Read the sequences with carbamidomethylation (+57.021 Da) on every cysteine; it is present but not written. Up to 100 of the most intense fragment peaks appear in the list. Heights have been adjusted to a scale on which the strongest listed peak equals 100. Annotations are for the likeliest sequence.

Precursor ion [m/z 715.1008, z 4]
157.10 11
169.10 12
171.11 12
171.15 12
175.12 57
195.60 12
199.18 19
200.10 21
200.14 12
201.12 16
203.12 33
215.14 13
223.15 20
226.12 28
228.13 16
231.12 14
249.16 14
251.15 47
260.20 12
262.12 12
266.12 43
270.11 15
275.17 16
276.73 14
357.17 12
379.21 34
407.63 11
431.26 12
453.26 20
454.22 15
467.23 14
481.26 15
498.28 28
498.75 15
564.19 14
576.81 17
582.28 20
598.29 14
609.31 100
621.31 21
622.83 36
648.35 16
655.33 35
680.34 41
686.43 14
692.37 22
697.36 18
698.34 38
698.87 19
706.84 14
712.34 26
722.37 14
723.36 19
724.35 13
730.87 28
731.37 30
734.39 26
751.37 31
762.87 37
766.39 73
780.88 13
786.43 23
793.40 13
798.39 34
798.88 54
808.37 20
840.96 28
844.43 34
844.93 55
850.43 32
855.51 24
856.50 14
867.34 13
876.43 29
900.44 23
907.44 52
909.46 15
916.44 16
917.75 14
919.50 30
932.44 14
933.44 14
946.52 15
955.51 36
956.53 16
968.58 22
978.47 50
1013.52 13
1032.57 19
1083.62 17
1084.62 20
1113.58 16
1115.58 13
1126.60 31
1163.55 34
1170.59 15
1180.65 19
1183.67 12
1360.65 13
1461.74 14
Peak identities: 260.20 -> y2 +LK | 692.37 -> y5 +REM(ox) | 919.50 -> y7 +NL | 1032.57 -> y8 +I | 712.34 -> y11^2 +DM(ox)E | 762.87 -> y12^2 +T | 798.39 -> y13^2 +A | 876.43 -> y15^2 +GV | 231.12 -> b2 +VM | 481.26 -> b4 +IH | 609.31 -> b5 +Q | 793.40 -> b7 +PS | 850.43 -> b8 +G | 907.44 -> b9 +G | 454.22 -> b9^2 | 978.47 -> b10 +A | 1163.55 -> b12 +QG | 582.28 -> b12^2 | 195.60 -> y3-17^2 | 968.58 -> y8-64 | 680.34 -> y11-64^2 | 730.87 -> y12-64^2 | 766.39 -> y13-64^2 | 844.43 -> y15-64^2 | 203.12 -> a2 | 453.26 -> a4 | 228.13 -> internal-GVA | 357.17 -> internal-EIN | 379.21 -> internal-IHQ | 731.37 -> y12-64^2 iso1 | 798.88 -> y13^2 iso1 | 844.93 -> y15-64^2 iso1
Proposed sequence: VMIHQPSGGAQGVATDM(ox)EINLREM(ox)LK
Confidence: confident
Molecular formula: C119H201N35O40S3
Precursor mass error: -6.7 ppm
Intensity explained: 44%
Bond coverage: 16 of 25
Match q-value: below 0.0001
From protein: ATP-dependent Clp protease proteolytic subunit (clpP, A5FJ87)
Observed mass: 2856.374 Da
Order not shown by the fragments: V1-M2, I3-H4, P6-S7, D16-E18, N20-L21, R22-M24, L25-K26

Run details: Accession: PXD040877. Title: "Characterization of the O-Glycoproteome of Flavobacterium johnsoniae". Organism(s): Flavobacterium johnsoniae UW101. Experimental condition: strain: UW101; material: soluble fraction; extract: SDS-PAGE gel bands, trypsin digest. Proteolysis was carried out with trypsin. The measurements were made on Orbitrap Fusion Lumos.